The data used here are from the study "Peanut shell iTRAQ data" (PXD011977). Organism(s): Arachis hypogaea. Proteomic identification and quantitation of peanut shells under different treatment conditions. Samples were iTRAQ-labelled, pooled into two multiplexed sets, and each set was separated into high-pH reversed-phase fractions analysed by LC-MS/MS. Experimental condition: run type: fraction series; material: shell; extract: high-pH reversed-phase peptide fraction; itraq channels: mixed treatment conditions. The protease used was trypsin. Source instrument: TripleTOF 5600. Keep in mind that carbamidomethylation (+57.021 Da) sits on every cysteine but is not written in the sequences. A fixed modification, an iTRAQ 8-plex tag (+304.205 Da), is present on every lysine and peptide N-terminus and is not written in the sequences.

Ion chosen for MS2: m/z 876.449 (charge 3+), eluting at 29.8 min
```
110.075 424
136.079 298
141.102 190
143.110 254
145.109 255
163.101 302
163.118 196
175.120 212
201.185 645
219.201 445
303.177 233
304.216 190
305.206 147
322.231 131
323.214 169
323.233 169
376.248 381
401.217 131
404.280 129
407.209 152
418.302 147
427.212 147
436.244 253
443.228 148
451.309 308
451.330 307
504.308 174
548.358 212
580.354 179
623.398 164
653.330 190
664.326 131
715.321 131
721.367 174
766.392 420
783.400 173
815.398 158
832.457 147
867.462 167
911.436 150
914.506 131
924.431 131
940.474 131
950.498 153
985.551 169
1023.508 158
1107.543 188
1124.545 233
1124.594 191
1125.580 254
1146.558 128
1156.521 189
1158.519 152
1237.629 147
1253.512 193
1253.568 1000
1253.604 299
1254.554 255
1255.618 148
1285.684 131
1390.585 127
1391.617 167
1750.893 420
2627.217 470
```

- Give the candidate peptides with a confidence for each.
  AQFDTTVGIHPSSAEEFVTMR
ID confidence: 0.99

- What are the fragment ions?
  175.120 is y1 | 376.248 is b1 | 407.209 is y3 | 504.308 is b2 | 766.392 is b4 | 867.462 is b5 | 911.436 is y7 | 950.498 is b6-H2O | 1107.543 is b8-NH3 | 1124.594 is b8 | 1156.521 is y10 | 1253.568 is y11

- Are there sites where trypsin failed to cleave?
  No site was missed.

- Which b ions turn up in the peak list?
  b1, b2, b4, b5 and b8.